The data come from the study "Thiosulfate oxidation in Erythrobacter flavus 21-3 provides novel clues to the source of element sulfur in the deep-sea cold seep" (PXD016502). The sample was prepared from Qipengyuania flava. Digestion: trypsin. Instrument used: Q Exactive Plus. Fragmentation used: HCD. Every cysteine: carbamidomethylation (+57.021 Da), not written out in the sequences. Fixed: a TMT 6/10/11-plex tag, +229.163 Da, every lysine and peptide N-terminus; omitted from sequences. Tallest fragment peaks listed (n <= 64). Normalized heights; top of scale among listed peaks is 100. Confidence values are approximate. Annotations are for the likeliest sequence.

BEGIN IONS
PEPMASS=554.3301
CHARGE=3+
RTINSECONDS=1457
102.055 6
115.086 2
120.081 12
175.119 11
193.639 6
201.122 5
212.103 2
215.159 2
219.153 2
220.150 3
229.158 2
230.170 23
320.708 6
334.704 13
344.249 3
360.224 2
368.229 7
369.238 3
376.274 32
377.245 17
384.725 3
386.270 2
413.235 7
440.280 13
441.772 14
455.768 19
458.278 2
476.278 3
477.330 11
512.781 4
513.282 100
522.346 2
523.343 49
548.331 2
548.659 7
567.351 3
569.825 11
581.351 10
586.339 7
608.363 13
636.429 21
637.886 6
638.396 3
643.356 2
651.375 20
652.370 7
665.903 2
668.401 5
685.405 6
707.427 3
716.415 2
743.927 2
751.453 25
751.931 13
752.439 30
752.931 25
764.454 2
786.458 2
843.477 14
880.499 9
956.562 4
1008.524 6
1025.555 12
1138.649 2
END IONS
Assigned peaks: 102.055 -> immonium E, 120.081 -> immonium F, 193.639 -> b(1)^2+, 212.103 -> int PN, 220.150 -> b(2)-H2O^2+, 229.158 -> b(2)^2+, 230.170 -> whole tag, 334.704 -> b(4)^2+, 376.274 -> y(1), 386.270 -> b(1), 440.280 -> b(2)-NH3, 455.768 -> b(6)^2+, 513.282 -> b(7)^2+, 523.343 -> y(2), 548.331 -> p-H2O^3+, 548.659 -> p-NH3^3+, 569.825 -> b(8)^2+, 636.429 -> y(3), 643.356 -> b(9)^2+, 651.375 -> b(4)-NH3, 668.401 -> b(4), 751.453 -> y(4), 764.454 -> b(5)-NH3, 880.499 -> y(5), 1008.524 -> b(7)-NH3, 1025.555 -> b(7), 1138.649 -> b(8)
Best match: RAPNIEDIFK, probability 99%
Modified residues: only the fixed ones | Calculated monoisotopic mass: 1659.9714 Da | Precursor error: -1.8 ppm | Bond coverage: 8 of 9 | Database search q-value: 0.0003
Apparently also in the isolation window: EVAGVTGLVMTK (3+, m/z 555.00): 458.278 -> b(2), 586.339 -> b(4), 608.363 -> y(3), 685.405 -> b(5), 707.427 -> y(4), 786.458 -> b(6), 843.477 -> b(7), 956.562 -> b(8)